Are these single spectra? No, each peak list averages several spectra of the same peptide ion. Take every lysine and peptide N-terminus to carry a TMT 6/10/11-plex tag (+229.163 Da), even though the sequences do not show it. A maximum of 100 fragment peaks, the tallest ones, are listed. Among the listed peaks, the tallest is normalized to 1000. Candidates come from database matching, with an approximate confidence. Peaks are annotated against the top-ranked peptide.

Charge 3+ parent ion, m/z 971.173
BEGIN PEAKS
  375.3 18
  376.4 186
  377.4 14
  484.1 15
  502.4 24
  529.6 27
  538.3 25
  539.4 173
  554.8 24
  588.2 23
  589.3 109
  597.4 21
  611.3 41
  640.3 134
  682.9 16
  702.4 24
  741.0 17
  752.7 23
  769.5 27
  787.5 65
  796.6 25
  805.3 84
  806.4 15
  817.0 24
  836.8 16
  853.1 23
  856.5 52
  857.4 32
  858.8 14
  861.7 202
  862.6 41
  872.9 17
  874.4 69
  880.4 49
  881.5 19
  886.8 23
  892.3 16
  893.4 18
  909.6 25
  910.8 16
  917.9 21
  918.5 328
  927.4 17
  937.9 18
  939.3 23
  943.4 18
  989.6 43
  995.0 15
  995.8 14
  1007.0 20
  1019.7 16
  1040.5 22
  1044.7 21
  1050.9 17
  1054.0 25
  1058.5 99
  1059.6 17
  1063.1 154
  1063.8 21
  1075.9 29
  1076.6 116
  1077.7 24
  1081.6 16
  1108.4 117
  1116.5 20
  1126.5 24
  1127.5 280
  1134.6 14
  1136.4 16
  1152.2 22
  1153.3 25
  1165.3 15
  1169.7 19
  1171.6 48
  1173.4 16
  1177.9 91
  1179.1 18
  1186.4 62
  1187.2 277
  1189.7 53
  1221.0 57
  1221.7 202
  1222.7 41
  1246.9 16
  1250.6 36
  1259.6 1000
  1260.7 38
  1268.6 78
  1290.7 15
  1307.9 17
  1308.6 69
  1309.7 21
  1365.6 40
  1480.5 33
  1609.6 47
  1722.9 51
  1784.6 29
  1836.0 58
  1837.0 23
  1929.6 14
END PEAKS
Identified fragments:
y(1) 376.4
y(2) 539.4
y(3) 640.3
y(4) 787.5
y(5) 874.4
y(6) 989.6
y(7) 1076.6
y(8) 1189.7
b(3) 589.3
b(5) 880.4
b(7) 1108.4
b(8) 1221.7
b(9) 1308.6
b(10) 1365.6
b(12) 1609.6
b(12)^2+ 805.3
b(13) 1722.9
b(13)^2+ 861.7
b(14) 1836.0
b(14)^2+ 918.5
b(17)^2+ 1063.1
b(19)^2+ 1187.2
y(4)-H2O 769.5
y(5)-H2O 856.5
y(7)-H2O 1058.5
y(8)-H2O 1171.6
b(12)-H2O^2+ 796.6
b(13)-H2O^2+ 853.1
b(14)-H2O^2+ 909.6
b(18)-H2O^2+ 1127.5
b(19)-H2O^2+ 1177.9
y(1) 13C 377.4
b(5) 13C 881.5
y(7)-H2O 13C 1059.6
y(7) 13C 1077.7
b(8) 13C 1222.7
b(9) 13C 1309.7
b(14) 13C 1837.0
Possible peptides:
1. M[Oxidation]LVYQDLLSGDELLSDSFTYK (99%)
Mods: oxidation on M1; Elemental formula: C126[13C]8H209N25[15N]2O42S; Explained intensity: 59%; Order taken from the database: M1-V3, Y4-Q5, D6-L7, D11-E12

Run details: The sample originates from Zea mays. The experiment used CID for fragmentation. Fragment m/z values are accurate only to about 0.5.